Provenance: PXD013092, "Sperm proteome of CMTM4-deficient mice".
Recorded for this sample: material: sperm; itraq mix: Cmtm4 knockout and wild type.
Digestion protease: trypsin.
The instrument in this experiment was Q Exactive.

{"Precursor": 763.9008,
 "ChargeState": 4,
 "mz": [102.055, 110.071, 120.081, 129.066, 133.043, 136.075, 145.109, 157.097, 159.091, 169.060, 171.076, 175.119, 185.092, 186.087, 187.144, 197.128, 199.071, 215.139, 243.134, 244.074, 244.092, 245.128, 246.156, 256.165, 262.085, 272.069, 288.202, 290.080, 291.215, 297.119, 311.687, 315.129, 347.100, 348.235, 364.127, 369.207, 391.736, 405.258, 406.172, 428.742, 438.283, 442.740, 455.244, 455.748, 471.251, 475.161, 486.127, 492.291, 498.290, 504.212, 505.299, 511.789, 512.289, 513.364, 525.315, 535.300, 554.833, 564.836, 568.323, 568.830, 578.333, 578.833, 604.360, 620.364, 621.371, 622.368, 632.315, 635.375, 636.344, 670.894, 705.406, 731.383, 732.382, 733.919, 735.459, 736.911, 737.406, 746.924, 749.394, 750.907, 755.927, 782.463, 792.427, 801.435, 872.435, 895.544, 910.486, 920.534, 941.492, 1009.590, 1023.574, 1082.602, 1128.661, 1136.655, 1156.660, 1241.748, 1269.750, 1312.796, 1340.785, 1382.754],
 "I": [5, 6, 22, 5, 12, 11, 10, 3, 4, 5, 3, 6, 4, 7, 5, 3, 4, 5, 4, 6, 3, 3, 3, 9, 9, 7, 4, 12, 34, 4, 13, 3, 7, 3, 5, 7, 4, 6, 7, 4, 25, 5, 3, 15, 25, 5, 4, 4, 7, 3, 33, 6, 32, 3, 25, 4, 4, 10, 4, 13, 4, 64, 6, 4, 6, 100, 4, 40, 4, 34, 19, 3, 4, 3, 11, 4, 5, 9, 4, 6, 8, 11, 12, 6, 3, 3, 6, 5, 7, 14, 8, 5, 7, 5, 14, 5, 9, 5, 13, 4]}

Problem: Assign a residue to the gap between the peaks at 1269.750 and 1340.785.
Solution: Gap: 71.035 | Match: alanine (A) | Residue mass: 71.037

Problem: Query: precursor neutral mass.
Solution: That works out to 3051.574 Da: (m/z − 1.00728) × 4.

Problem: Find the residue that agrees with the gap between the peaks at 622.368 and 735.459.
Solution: They sit 113.091 apart, and that matches leucine or isoleucine (L/I) (residue mass 113.084).

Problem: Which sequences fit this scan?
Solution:
1. [iTRAQ4plex]-LVRPGDINFLAC[Carbamidomethyl]TLEC[Carbamidomethyl]EGQLPSFK[iTRAQ4plex] (firm)

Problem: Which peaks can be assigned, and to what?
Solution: 291.215 is y1, 438.283 is y2, 525.315 is y3, 622.368 is y4, 311.687 is y4²⁺, 735.459 is y5, 920.534 is y7, 513.364 is b3, 782.463 is b6, 391.736 is b6²⁺, 895.544 is b7, 1009.590 is b8, 505.299 is b8²⁺, 1156.660 is b9, 578.833 is b9²⁺, 1269.750 is b10, 635.375 is b10²⁺, 1340.785 is b11, 670.894 is b11²⁺, 750.907 is b12²⁺, 801.435 is b13²⁺, 604.360 is y4-H2O, 792.427 is b13-H2O²⁺, 1128.661 is a9, 1241.748 is a10, 157.097 is int(PS-CO), 185.092 is int(PS), 186.087 is int(GQ), 187.144 is int(TL-CO), 197.128 is int(TL-H2O), 215.139 is int(TL), 243.134 is int(LE), 244.074 is int(C[Carbamidomethyl]T-H2O), 262.085 is int(C[Carbamidomethyl]T), 272.069 is int(EC[Carbamidomethyl]-H2O), 290.080 is int(EC[Carbamidomethyl]), 297.119 is int(EGQ-H2O), 315.129 is int(EGQ), 347.100 is int(C[Carbamidomethyl]EG), 475.161 is int(C[Carbamidomethyl]EGQ), 504.212 is int(C[Carbamidomethyl]TLE), 102.055 is imm E, 120.081 is imm F, 133.043 is imm C(cam), 145.109 is tag ion

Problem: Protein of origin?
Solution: Proenkephalin-A (Penk, P22005), residues 37 to 60.